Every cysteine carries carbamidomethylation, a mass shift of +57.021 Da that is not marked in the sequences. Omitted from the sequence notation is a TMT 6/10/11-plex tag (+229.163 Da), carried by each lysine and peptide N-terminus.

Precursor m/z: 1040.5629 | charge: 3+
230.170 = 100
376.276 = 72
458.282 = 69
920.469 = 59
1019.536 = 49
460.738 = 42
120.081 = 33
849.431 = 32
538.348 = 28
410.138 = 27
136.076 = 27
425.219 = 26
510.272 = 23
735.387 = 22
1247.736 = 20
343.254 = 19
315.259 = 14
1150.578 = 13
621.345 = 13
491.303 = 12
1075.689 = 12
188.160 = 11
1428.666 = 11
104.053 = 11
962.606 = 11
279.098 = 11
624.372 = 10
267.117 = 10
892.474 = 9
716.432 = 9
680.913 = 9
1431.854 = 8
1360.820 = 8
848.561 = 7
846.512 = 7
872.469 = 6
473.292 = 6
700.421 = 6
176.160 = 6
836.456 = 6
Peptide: LDYNNAVMYDFLALGDINKDK [very high, 99%]
Modified residues: only the fixed ones
Formula: C133[13C]12H226N29[15N]3O41S
Error: +1.6 ppm
From protein: Protein FAM234A (Fam234a, Q8C0Z1)
Position in protein: 84-104
Species: Mus musculus
Order taken from the database: Y9-D10, F11-L12, G15-D16
What each peak is: 376.28 (y1), 491.30 (y2), 848.56 (y3), 962.61 (y4), 1075.69 (y5), 538.35 (y5 2+), 1247.74 (y7), 624.37 (y7 2+), 1360.82 (y8), 680.91 (y8 2+), 1431.85 (y9), 716.43 (y9 2+), 846.51 (y11 2+), 343.25 (b1), 458.28 (b2), 621.35 (b3), 735.39 (b4), 849.43 (b5), 920.47 (b6), 1019.54 (b7), 1150.58 (b8), 1428.67 (b10), 473.29 (y2-H2O), 315.26 (a1), 892.47 (a6), 279.10 (DY internal), 410.14 (MYD internal), 700.42 (DINK internal), 104.05 (immonium M), 120.08 (immonium F), 136.08 (immonium Y), 230.17 (whole tag)

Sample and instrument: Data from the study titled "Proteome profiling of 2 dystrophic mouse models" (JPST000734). organism=Mus musculus. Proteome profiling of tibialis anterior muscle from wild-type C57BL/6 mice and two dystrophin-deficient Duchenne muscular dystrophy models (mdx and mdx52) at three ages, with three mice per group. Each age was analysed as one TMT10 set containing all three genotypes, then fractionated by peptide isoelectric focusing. Sample conditions: strain: C57BL/6 background; material: tibialis anterior muscle; health: mixed: healthy and Duchenne muscular dystrophy models; time: 16 weeks of age; multiplexed genotypes: wild type, mdx, mdx52 (3 mice each); fraction: IEF fraction 23. Enzyme used for proteolysis: trypsin. Fragmentation was carried out by HCD, with Q Exactive as the instrument.